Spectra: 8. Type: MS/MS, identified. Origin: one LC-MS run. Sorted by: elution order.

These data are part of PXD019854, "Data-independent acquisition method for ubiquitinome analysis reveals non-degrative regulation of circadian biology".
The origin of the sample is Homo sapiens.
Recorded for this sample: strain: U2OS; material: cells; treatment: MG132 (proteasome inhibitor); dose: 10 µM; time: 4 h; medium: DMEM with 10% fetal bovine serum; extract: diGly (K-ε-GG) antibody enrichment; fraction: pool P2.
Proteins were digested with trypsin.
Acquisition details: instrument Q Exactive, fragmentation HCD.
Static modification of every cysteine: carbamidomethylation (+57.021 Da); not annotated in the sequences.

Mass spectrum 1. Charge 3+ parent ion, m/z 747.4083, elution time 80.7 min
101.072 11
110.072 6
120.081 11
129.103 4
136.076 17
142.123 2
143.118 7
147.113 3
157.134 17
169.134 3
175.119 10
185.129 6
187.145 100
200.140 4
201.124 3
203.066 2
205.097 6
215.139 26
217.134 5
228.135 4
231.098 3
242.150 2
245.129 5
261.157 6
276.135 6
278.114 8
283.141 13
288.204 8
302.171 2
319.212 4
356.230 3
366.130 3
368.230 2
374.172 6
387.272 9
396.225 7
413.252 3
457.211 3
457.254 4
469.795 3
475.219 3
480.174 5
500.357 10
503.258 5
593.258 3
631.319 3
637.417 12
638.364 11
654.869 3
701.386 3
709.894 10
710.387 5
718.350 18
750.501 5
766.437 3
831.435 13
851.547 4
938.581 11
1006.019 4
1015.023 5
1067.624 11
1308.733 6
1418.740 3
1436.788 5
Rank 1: ALPGQLK(+114.04)PFETLLSQNQGGK
How sure: probable
PTMs: a diglycine remnant of ubiquitin on K7
Molecular formula: C99H162N28O31
Bonds covered: 8 of 19
Organism: Homo sapiens
Neutral mass: 2239.203 Da
Residues whose order the peaks leave open: A1-L2, P3-K7, P8-L12, N16-Q17
Peak identities:
101.072 11 imm Q
110.072 6 n/a
120.081 11 imm F
129.103 4 y1-H2O
136.076 17 n/a
142.123 2 n/a
143.118 7 n/a
147.113 3 y1
157.134 17 a2
169.134 3 n/a
175.119 10 n/a
185.129 6 b2
187.145 100 n/a
200.140 4 n/a
201.124 3 n/a
203.066 2 n/a
205.097 6 n/a
215.139 26 n/a
217.134 5 n/a
228.135 4 n/a
231.098 3 n/a
242.150 2 n/a
245.129 5 n/a
261.157 6 y3
276.135 6 n/a
278.114 8 n/a
283.141 13 n/a
288.204 8 n/a
302.171 2 n/a
319.212 4 n/a
356.230 3 n/a
366.130 3 n/a
368.230 2 n/a
374.172 6 n/a
387.272 9 n/a
396.225 7 n/a
413.252 3 n/a
457.211 3 n/a
457.254 4 n/a
469.795 3 n/a
475.219 3 n/a
480.174 5 n/a
500.357 10 n/a
503.258 5 y5
593.258 3 n/a
631.319 3 y6
637.417 12 n/a
638.364 11 n/a
654.869 3 n/a
701.386 3 n/a
709.894 10 n/a
710.387 5 n/a
718.350 18 y7
750.501 5 n/a
766.437 3 n/a
831.435 13 y8
851.547 4 n/a
938.581 11 n/a
1006.019 4 n/a
1015.023 5 n/a
1067.624 11 n/a
1308.733 6 n/a
1418.740 3 y13
1436.788 5 n/a

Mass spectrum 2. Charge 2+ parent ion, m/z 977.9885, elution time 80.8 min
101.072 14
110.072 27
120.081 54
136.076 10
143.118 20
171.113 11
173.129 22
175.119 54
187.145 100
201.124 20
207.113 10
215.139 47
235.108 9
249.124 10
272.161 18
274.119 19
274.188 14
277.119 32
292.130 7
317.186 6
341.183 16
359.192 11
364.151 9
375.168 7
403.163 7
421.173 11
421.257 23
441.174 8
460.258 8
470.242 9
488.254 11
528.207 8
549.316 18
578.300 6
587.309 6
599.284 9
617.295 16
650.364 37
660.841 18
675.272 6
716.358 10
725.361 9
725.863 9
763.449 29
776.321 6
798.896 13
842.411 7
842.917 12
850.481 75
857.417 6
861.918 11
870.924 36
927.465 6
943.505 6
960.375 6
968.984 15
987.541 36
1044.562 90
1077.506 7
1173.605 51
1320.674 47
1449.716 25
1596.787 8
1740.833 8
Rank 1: TLGSFEFEGHSLTQFVR
How sure: secure
PTMs: none
Molecular formula: C89H131N23O27
Bonds covered: 16 of 16
Organism: Homo sapiens
Neutral mass: 1953.962 Da
Residues whose order the peaks leave open: none
Peak identities:
101.072 14 imm Q
110.072 27 imm H
120.081 54 imm F
136.076 10 n/a
143.118 20 internal LG-CO
171.113 11 internal LG
173.129 22 internal SL-CO
175.119 54 y1
187.145 100 a2
201.124 20 internal SL
207.113 10 internal SF-CO
215.139 47 b2
235.108 9 internal SF
249.124 10 internal FE-CO
272.161 18 b3
274.119 19 internal GSF-H2O
274.188 14 y2
277.119 32 internal FE
292.130 7 internal GSF
317.186 6 n/a
341.183 16 b4-H2O
359.192 11 b4
364.151 9 internal SFE
375.168 7 n/a
403.163 7 n/a
421.173 11 internal GSFE
421.257 23 y3
441.174 8 n/a
460.258 8 n/a
470.242 9 n/a
488.254 11 b5-H2O
528.207 8 n/a
549.316 18 y4
578.300 6 y10-H2O++
587.309 6 y10++
599.284 9 n/a
617.295 16 b6-H2O
650.364 37 y5
660.841 18 y11++
675.272 6 n/a
716.358 10 y12-H2O++
725.361 9 y12++
725.863 9 y12++ iso1
763.449 29 y6
776.321 6 n/a
798.896 13 y13++
842.411 7 y14++
842.917 12 y14++ iso1
850.481 75 y7
857.417 6 n/a
861.918 11 y15-H2O++
870.924 36 y15++
927.465 6 y16++
943.505 6 n/a
960.375 6 n/a
968.984 15 precursor-H2O++
987.541 36 y8
1044.562 90 y9
1077.506 7 n/a
1173.605 51 y10
1320.674 47 y11
1449.716 25 y12
1596.787 8 y13
1740.833 8 y15

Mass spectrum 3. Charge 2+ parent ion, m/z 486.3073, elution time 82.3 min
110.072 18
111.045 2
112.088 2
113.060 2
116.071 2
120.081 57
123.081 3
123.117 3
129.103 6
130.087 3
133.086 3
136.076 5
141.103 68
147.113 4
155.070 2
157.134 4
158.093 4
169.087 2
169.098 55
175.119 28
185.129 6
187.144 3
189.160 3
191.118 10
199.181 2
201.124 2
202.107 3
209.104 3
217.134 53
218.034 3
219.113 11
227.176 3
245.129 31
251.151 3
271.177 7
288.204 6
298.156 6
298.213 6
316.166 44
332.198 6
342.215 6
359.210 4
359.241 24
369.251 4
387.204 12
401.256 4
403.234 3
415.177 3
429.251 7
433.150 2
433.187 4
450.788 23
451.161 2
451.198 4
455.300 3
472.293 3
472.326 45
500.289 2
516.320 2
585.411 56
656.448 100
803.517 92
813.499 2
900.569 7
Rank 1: APFALLALR
How sure: secure
PTMs: none
Molecular formula: C47H78N12O10
Bonds covered: 8 of 8
Organism: Homo sapiens
Neutral mass: 970.600 Da
Residues whose order the peaks leave open: none
Peak identities:
110.072 18 n/a
111.045 2 n/a
112.088 2 imm R-NH3
113.060 2 n/a
116.071 2 n/a
120.081 57 imm F
123.081 3 n/a
123.117 3 n/a
129.103 6 n/a
130.087 3 n/a
133.086 3 n/a
136.076 5 n/a
141.103 68 a2
147.113 4 n/a
155.070 2 n/a
157.134 4 internal AL-CO
158.093 4 y1-NH3
169.087 2 n/a
169.098 55 b2
175.119 28 y1
185.129 6 internal AL
187.144 3 n/a
189.160 3 n/a
191.118 10 internal FA-CO
199.181 2 internal LL-CO
201.124 2 n/a
202.107 3 n/a
209.104 3 n/a
217.134 53 internal PF-CO
218.034 3 n/a
219.113 11 internal FA
227.176 3 internal LL
245.129 31 internal PF
251.151 3 n/a
271.177 7 y2-NH3
288.204 6 y2
298.156 6 b3-H2O
298.213 6 internal ALL
316.166 44 b3
332.198 6 internal FAL
342.215 6 y3-NH3
359.210 4 a4
359.241 24 y3
369.251 4 internal ALLA
387.204 12 b4
401.256 4 n/a
403.234 3 n/a
415.177 3 n/a
429.251 7 internal PFAL
433.150 2 n/a
433.187 4 n/a
450.788 23 y8++
451.161 2 n/a
451.198 4 n/a
455.300 3 y4-NH3
472.293 3 a5
472.326 45 y4
500.289 2 b5
516.320 2 n/a
585.411 56 y5
656.448 100 y6
803.517 92 y7
813.499 2 n/a
900.569 7 y8

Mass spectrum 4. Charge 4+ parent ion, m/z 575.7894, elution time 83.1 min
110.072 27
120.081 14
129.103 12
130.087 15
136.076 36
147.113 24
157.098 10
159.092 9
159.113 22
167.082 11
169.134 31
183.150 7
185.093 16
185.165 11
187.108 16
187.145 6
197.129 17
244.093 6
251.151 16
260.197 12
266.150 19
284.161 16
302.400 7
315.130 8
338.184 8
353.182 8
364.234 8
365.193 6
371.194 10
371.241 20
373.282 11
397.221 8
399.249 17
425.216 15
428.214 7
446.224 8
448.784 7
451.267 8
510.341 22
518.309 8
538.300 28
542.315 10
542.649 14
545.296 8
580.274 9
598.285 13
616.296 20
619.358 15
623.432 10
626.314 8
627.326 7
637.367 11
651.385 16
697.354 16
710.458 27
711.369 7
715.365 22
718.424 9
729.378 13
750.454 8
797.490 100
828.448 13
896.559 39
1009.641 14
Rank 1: FHM(+15.99)YEGYPLWK(+114.04)VTFPVR
How sure: probable
PTMs: oxidation on M3 and a diglycine remnant of ubiquitin on K11
Molecular formula: C111H154N26O26S
Bonds covered: 4 of 16
Organism: Homo sapiens
Neutral mass: 2299.128 Da
Residues whose order the peaks leave open: F1-K11, P15-R17
Peak identities:
110.072 27 imm H
120.081 14 imm F
129.103 12 n/a
130.087 15 n/a
136.076 36 imm Y
147.113 24 n/a
157.098 10 n/a
159.092 9 imm W
159.113 22 n/a
167.082 11 n/a
169.134 31 n/a
183.150 7 n/a
185.093 16 n/a
185.165 11 n/a
187.108 16 n/a
187.145 6 n/a
197.129 17 n/a
244.093 6 n/a
251.151 16 n/a
260.197 12 n/a
266.150 19 n/a
284.161 16 n/a
302.400 7 n/a
315.130 8 n/a
338.184 8 n/a
353.182 8 n/a
364.234 8 n/a
365.193 6 n/a
371.194 10 n/a
371.241 20 y3
373.282 11 n/a
397.221 8 n/a
399.249 17 n/a
425.216 15 n/a
428.214 7 n/a
446.224 8 n/a
448.784 7 n/a
451.267 8 n/a
510.341 22 n/a
518.309 8 y4
538.300 28 n/a
542.315 10 n/a
542.649 14 n/a
545.296 8 n/a
580.274 9 n/a
598.285 13 n/a
616.296 20 n/a
619.358 15 y5
623.432 10 n/a
626.314 8 n/a
627.326 7 n/a
637.367 11 n/a
651.385 16 n/a
697.354 16 n/a
710.458 27 n/a
711.369 7 n/a
715.365 22 n/a
718.424 9 y6
729.378 13 n/a
750.454 8 n/a
797.490 100 n/a
828.448 13 n/a
896.559 39 n/a
1009.641 14 n/a
Probably co-isolated: VPSVSSSALVSSLHLLK/3 at m/z 575.34, with y1 147.113, b2 197.129, y2 260.197, b3 284.161, y3 373.282, y4 510.341, y6 710.458, b8 715.365, y7 797.490, b9 828.448, y8 896.559, y9 1009.641

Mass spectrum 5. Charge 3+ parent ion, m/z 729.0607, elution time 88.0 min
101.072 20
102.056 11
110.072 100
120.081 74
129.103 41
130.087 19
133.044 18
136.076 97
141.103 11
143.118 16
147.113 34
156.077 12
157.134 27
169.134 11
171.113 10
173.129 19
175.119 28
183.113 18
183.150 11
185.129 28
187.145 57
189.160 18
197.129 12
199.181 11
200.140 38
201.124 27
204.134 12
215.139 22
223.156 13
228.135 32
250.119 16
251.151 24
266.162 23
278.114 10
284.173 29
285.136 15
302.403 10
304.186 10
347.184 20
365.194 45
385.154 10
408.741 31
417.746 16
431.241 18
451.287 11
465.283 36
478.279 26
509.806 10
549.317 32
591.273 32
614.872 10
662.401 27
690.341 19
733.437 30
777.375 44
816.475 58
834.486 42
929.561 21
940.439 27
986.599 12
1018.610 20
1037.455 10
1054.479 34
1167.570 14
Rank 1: NIHIALATLALNYSVCFHK
How sure: secure
PTMs: only the fixed ones
Molecular formula: C100H157N27O26S
Bonds covered: 16 of 18
Organism: Homo sapiens
Neutral mass: 2184.160 Da
Residues whose order the peaks leave open: N1-I2, L9-A10
Peak identities:
101.072 20 n/a
102.056 11 n/a
110.072 100 imm H
120.081 74 imm F
129.103 41 y1-H2O
130.087 19 y1-NH3
133.044 18 imm C(cam)
136.076 97 imm Y
141.103 11 n/a
143.118 16 n/a
147.113 34 y1
156.077 12 n/a
157.134 27 internal IA-CO
169.134 11 n/a
171.113 10 n/a
173.129 19 n/a
175.119 28 n/a
183.113 18 n/a
183.150 11 n/a
185.129 28 internal IA
187.145 57 internal TL-CO
189.160 18 n/a
197.129 12 internal TL-H2O
199.181 11 n/a
200.140 38 a2
201.124 27 n/a
204.134 12 n/a
215.139 22 internal TL
223.156 13 internal IH-CO
228.135 32 b2
250.119 16 internal NY-CO
251.151 24 internal IH
266.162 23 y2-H2O
278.114 10 internal NY
284.173 29 y2
285.136 15 internal FH
302.403 10 n/a
304.186 10 n/a
347.184 20 b3-H2O
365.194 45 b3
385.154 10 n/a
408.741 31 b8-H2O++
417.746 16 b8++
431.241 18 y3
451.287 11 n/a
465.283 36 b9-H2O++
478.279 26 b4
509.806 10 b10++
549.317 32 b5
591.273 32 y4
614.872 10 n/a
662.401 27 b6
690.341 19 y5
733.437 30 b7
777.375 44 y6
816.475 58 b8-H2O
834.486 42 b8
929.561 21 b9-H2O
940.439 27 y7
986.599 12 n/a
1018.610 20 b10
1037.455 10 y8-NH3
1054.479 34 y8
1167.570 14 y9

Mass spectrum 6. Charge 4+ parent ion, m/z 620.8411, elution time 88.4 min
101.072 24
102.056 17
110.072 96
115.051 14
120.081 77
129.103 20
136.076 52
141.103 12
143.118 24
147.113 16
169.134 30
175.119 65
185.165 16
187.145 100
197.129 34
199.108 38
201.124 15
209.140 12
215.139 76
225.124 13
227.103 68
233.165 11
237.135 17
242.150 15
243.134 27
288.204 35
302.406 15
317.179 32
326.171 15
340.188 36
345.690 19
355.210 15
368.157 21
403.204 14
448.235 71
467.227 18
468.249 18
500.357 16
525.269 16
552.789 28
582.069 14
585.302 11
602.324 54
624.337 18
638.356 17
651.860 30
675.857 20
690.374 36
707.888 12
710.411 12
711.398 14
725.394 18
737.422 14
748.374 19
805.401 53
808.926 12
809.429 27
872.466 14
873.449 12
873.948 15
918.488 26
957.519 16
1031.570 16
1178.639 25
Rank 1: VPELQGLVTEHVFLLDK(+114.04)CLR
How sure: secure
PTMs: a diglycine remnant of ubiquitin on K17
Molecular formula: C111H182N30O32S
Bonds covered: 15 of 19
Organism: Homo sapiens
Neutral mass: 2479.335 Da
Residues whose order the peaks leave open: V1-P2, L4-Q5, V8-E10
Peak identities:
101.072 24 imm Q
102.056 17 imm E
110.072 96 imm H
115.051 14 n/a
120.081 77 imm F
129.103 20 n/a
136.076 52 n/a
141.103 12 n/a
143.118 24 n/a
147.113 16 n/a
169.134 30 a2
175.119 65 y1
185.165 16 n/a
187.145 100 n/a
197.129 34 b2
199.108 38 internal PE-CO
201.124 15 internal VT
209.140 12 internal HV-CO
215.139 76 internal EL-CO
225.124 13 internal EL-H2O
227.103 68 internal PE
233.165 11 n/a
237.135 17 internal HV
242.150 15 internal LQ
243.134 27 internal EL
288.204 35 y2
302.406 15 n/a
317.179 32 n/a
326.171 15 b3
340.188 36 internal PEL
345.690 19 y4++
355.210 15 n/a
368.157 21 internal TEH
403.204 14 y5++
448.235 71 y3
467.227 18 internal VTEH
468.249 18 internal PELQ
500.357 16 n/a
525.269 16 internal PELQG
552.789 28 n/a
582.069 14 n/a
585.302 11 n/a
602.324 54 b11++
624.337 18 b6
638.356 17 internal PELQGL
651.860 30 b12++
675.857 20 n/a
690.374 36 y4
707.888 12 y10++
710.411 12 n/a
711.398 14 n/a
725.394 18 b13++
737.422 14 b7
748.374 19 n/a
805.401 53 y5
808.926 12 n/a
809.429 27 n/a
872.466 14 y13++
873.449 12 n/a
873.948 15 n/a
918.488 26 y6
957.519 16 y15++
1031.570 16 y7
1178.639 25 y8

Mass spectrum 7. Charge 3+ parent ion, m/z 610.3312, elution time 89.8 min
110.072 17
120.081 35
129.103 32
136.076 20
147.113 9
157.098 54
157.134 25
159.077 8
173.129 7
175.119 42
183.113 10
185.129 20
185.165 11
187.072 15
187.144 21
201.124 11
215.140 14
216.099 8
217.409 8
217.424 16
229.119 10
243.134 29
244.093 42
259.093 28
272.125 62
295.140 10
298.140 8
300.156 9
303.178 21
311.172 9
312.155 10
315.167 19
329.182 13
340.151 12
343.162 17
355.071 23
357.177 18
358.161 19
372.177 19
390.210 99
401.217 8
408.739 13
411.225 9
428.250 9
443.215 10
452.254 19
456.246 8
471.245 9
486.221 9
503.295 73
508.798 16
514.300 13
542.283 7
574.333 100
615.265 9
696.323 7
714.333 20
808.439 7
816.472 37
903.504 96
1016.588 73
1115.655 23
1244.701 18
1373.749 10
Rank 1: VGDALEEVLSK(+114.04)ALSQR
How sure: secure
PTMs: a diglycine remnant of ubiquitin on K11
Molecular formula: C77H133N23O28
Bonds covered: 14 of 15
Organism: Homo sapiens
Neutral mass: 1827.972 Da
Residues whose order the peaks leave open: V1-G2
Peak identities:
110.072 17 n/a
120.081 35 n/a
129.103 32 a2
136.076 20 n/a
147.113 9 n/a
157.098 54 b2
157.134 25 internal AL-CO
159.077 8 internal DA-CO
173.129 7 internal LS-CO
175.119 42 y1
183.113 10 internal LS-H2O
185.129 20 internal AL
185.165 11 n/a
187.072 15 internal DA
187.144 21 n/a
201.124 11 internal LS
215.140 14 internal LE-CO
216.099 8 internal SQ
217.409 8 n/a
217.424 16 n/a
229.119 10 internal EV
243.134 29 internal LE
244.093 42 internal GDA
259.093 28 internal EE
272.125 62 b3
295.140 10 n/a
298.140 8 n/a
300.156 9 internal DAL
303.178 21 y2
311.172 9 internal LSQ-H2O
312.155 10 n/a
315.167 19 a4
329.182 13 internal LSQ
340.151 12 internal EEV-H2O
343.162 17 b4
355.071 23 n/a
357.177 18 internal GDAL
358.161 19 internal EEV
372.177 19 internal LEE
390.210 99 y3
401.217 8 internal SK(+114.04)A
408.739 13 y6++
411.225 9 n/a
428.250 9 a5
443.215 10 internal ALEE
452.254 19 y7++
456.246 8 b5
471.245 9 internal LEEV
486.221 9 n/a
503.295 73 y4
508.798 16 y8++
514.300 13 internal LSK(+114.04)A
542.283 7 n/a
574.333 100 y5
615.265 9 n/a
696.323 7 b7-H2O
714.333 20 b7
808.439 7 n/a
816.472 37 y6
903.504 96 y7
1016.588 73 y8
1115.655 23 y9
1244.701 18 y10
1373.749 10 y11

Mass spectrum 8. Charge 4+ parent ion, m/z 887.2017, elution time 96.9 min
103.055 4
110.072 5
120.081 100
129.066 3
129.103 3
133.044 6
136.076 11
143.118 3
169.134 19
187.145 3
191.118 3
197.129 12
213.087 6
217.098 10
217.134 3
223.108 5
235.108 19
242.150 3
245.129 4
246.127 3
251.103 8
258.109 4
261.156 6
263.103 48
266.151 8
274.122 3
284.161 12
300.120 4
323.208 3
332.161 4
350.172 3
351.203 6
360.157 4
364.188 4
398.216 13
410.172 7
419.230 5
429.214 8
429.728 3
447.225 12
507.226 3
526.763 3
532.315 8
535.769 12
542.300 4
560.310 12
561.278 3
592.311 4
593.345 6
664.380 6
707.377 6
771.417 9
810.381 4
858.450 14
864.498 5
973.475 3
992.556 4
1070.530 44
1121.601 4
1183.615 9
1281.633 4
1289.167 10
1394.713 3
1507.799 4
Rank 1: FDFPVSYLPGPVK(+114.04)ASIQECILPDSPLYHNK
How sure: probable
PTMs: a diglycine remnant of ubiquitin on K13
Molecular formula: C164H245N39O47S
Bonds covered: 12 of 29
Organism: Homo sapiens
Neutral mass: 3544.778 Da
Residues whose order the peaks leave open: F1-D2, V5-L8, P9-I20, P25-L26, N29-K30
Peak identities:
103.055 4 n/a
110.072 5 imm H
120.081 100 imm F
129.066 3 n/a
129.103 3 y1-H2O
133.044 6 imm C(cam)
136.076 11 imm Y
143.118 3 n/a
169.134 19 internal PV-CO
187.145 3 n/a
191.118 3 n/a
197.129 12 internal PV
213.087 6 internal PD
217.098 10 n/a
217.134 3 internal FP-CO
223.108 5 internal SY-CO
235.108 19 a2
242.150 3 internal IQ
245.129 4 internal FP
246.127 3 internal CI-CO
251.103 8 internal SY
258.109 4 internal QE
261.156 6 y2
263.103 48 b2
266.151 8 internal PVS-H2O
274.122 3 internal CI
284.161 12 internal PVS
300.120 4 internal PDS
323.208 3 n/a
332.161 4 internal VSY-H2O
350.172 3 internal VSY
351.203 6 internal PGPV
360.157 4 internal DFP
364.188 4 internal SYL
398.216 13 y3
410.172 7 b3
419.230 5 n/a
429.214 8 n/a
429.728 3 y7++
447.225 12 internal PVSY
507.226 3 b4
526.763 3 y9-H2O++
532.315 8 n/a
535.769 12 y9++
542.300 4 n/a
560.310 12 internal PVSYL
561.278 3 y4
592.311 4 y10++
593.345 6 internal PGPVK(+114.04)
664.380 6 internal PGPVK(+114.04)A
707.377 6 n/a
771.417 9 y6
810.381 4 n/a
858.450 14 y7
864.498 5 n/a
973.475 3 y8
992.556 4 n/a
1070.530 44 y9
1121.601 4 n/a
1183.615 9 y10
1281.633 4 n/a
1289.167 10 y22++
1394.713 3 n/a
1507.799 4 n/a